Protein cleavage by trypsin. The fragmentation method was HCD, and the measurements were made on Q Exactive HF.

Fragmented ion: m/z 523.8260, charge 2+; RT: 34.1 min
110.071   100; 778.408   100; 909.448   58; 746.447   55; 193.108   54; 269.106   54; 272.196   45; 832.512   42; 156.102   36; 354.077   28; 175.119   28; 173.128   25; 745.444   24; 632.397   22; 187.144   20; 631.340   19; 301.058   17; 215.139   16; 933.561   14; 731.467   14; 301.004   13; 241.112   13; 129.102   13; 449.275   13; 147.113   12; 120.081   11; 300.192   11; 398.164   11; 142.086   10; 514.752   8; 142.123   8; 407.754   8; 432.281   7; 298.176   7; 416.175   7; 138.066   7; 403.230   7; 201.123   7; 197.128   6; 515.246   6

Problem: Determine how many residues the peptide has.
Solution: Number of residues: 9.

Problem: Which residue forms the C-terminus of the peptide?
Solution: K, that is, lysine.

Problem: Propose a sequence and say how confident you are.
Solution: LTTVK(lac)ALTK, probability 90%

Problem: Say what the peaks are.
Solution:
129.102	y1-H2O
147.113	y1
187.144	a2
197.128	b2-H2O
215.139	b2
298.176	b3-H2O
407.754	y7-H2O 2+
432.281	y4
632.397	y5
731.467	y6
832.512	y7
933.561	y8

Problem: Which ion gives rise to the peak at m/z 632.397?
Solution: m/z 632.397: y5, the last 5 residues (KALTK), charge 1+.

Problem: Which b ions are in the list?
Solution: b2.

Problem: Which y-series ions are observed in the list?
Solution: y1, y4, y5, y6, y7 and y8.